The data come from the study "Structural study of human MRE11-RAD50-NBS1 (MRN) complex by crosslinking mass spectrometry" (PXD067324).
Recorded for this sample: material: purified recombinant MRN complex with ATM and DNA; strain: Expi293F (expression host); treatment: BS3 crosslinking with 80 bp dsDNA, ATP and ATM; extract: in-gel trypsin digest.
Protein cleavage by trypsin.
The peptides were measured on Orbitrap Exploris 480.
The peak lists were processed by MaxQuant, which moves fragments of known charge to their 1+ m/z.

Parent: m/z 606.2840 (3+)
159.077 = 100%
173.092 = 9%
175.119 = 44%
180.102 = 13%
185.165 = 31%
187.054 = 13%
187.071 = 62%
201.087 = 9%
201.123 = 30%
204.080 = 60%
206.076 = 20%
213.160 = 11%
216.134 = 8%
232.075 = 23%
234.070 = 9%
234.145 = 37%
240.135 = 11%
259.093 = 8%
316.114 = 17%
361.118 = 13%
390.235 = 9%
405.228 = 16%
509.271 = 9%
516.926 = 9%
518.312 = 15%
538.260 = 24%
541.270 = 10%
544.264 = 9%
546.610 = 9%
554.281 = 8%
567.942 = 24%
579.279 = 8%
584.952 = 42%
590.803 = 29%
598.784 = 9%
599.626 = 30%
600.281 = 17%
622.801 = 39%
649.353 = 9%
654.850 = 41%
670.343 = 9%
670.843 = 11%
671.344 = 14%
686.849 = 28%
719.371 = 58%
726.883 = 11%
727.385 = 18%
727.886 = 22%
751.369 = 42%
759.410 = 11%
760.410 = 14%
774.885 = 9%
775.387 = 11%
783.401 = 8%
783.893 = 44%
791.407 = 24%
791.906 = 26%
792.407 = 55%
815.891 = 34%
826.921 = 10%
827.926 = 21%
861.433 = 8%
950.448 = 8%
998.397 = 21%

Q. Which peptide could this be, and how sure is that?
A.
- DAEEKYREM[Oxidation]MIVMR [probable, 90%]
- DAEEKYREMM[Oxidation]IVMR [outside chance, 5%]
Same sequence; the site is what is uncertain.

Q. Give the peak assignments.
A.
159.077 a2
187.071 b2
719.371 y11-CH4SO++
175.119 y1
783.893 y12-CH4SO++
584.952 precursor-CH4SO+++
751.369 y11++
654.850 y10-CH4SO++
622.801 y9++
815.891 y12++
590.803 y9-CH4SO++
686.849 y10++
567.942 y13+++
600.281 precursor-H2O+++
316.114 b3
405.228 y3
518.312 y4
541.270 y8++
649.353 y5
509.271 y8-CH4SO++
544.264 y12+++
861.433 y7-CH4SO